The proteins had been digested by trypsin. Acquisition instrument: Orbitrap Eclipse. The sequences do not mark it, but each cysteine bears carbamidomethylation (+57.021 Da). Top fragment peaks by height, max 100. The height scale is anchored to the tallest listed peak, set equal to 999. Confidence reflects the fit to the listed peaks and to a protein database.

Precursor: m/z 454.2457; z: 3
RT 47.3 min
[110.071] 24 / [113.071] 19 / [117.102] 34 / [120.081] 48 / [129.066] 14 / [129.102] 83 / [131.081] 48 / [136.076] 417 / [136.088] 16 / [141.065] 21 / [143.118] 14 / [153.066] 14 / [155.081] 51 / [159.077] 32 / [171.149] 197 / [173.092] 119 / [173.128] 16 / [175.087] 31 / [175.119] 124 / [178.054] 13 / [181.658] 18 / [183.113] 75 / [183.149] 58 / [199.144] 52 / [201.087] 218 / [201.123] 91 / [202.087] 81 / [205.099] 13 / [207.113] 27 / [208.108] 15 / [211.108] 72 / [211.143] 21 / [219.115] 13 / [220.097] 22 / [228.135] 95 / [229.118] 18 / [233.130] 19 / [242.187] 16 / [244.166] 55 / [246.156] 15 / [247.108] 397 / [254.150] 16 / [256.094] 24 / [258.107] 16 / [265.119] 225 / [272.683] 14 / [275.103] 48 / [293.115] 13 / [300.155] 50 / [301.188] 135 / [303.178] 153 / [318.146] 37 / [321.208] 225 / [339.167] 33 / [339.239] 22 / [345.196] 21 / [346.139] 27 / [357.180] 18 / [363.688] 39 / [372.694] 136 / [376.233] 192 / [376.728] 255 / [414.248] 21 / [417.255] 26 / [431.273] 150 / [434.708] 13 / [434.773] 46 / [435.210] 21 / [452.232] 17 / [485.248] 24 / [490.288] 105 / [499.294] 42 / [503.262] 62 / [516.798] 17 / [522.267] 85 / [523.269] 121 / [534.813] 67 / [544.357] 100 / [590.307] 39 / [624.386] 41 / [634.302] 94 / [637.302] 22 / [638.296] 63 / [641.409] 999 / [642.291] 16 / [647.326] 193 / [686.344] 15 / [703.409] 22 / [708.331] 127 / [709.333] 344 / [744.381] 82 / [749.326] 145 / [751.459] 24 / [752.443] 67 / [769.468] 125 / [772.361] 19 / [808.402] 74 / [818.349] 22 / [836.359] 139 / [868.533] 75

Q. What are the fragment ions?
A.
129.066: int GA
136.076: imm. Y
173.092: int AE-CO
175.119: y1
183.149: int PL-CO
201.087: int AE
201.123: int EV-CO
211.108: int EV-H2O
211.143: int PL
228.135: int VQ
229.118: int EV
242.187: int LK
246.156: y2
265.119: a2
272.683: y5²⁺
275.103: b2-H2O
293.115: b2
300.155: int AEV
303.178: y3
321.208: y6²⁺
339.167: int EVQ-H2O
339.239: int PLK
346.139: b3-H2O
357.180: int EVQ
376.728: y7-NH3²⁺
414.248: y4-NH3
431.273: y4
434.773: y8²⁺
490.288: y9-H2O²⁺
499.294: y9²⁺
534.813: y10²⁺
544.357: y5
624.386: y6-NH3
641.409: y6
752.443: y7-NH3
769.468: y7
868.533: y8

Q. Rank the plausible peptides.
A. {"EYAEVQPLKGAR": "99%"}
Probable second peptide in the scan: YPGTQWR/2 at m/z 454.23, with b3 318.146, y4 590.307, y5 647.326, y6 744.381